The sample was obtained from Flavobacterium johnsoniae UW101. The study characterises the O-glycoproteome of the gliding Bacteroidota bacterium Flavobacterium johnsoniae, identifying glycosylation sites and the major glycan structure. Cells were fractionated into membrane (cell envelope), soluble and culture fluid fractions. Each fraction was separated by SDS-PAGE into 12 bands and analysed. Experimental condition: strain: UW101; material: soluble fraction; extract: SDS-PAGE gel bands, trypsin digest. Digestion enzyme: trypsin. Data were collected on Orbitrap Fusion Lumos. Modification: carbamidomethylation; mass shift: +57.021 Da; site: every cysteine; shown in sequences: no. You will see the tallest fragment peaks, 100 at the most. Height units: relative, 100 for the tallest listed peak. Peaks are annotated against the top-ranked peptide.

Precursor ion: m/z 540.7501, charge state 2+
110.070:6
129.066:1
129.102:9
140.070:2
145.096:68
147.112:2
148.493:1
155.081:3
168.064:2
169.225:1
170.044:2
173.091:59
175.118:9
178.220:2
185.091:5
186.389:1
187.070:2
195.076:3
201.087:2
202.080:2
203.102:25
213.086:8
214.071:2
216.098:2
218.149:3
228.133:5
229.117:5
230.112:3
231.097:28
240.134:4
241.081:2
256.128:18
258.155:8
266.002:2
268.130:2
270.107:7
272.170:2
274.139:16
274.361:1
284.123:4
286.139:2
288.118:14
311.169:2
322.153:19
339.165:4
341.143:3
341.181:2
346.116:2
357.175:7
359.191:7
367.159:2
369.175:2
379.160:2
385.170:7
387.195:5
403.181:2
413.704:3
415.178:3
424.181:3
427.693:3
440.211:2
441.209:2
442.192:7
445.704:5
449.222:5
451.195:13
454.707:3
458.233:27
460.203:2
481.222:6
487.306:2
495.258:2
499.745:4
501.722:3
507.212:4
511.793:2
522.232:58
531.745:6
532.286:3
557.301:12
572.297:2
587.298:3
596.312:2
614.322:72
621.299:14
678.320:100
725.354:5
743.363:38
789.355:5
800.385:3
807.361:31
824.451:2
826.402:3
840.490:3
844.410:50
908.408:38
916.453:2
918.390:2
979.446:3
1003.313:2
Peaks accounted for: y1 +R 175.118, y2 +M(+15.99) 322.153, y3 +E 451.195, y4 +A 522.232, y5 +V 621.299, y6 +G 678.320, y7 +E 807.361, y8 +T 908.408, y8^2 454.707, y9 +A 979.446, b2 +TA 173.091, b3 +T 274.139, b4 +E 403.181, b5 +G 460.203, y2-64 258.155, y3-64 387.195, y4-64 458.233, y5-64 557.301, y6-64 614.322, y7-64 743.363, y7-18 789.355, y8-64 844.410, y8-18^2 445.704, y9-18^2 481.222, b2-18 155.081, b3-18 256.128, b4-18 385.170, b5-18 442.192, a2 145.096, prec-18^2 531.745, internal EG 187.070, internal AE 201.087, internal TE-28 203.102, internal TE-18 213.086, internal GVA 228.133, internal TE 231.097, internal EGV-18 268.130, internal TEG-18 270.107, internal EGV 286.139, internal TEG 288.118, internal EGVA 357.175
Sequence: TATEGVAEM(+15.99)R, probability 0.99
Share of listed intensity explained: 83%
Source protein: NAD-dependent protein deacylase (cobB, A5F9V5)
Residues: 214-223
Protein's organism: Flavobacterium johnsoniae
Neutral mass: 1079.486 Da
Stretches of unproven order: none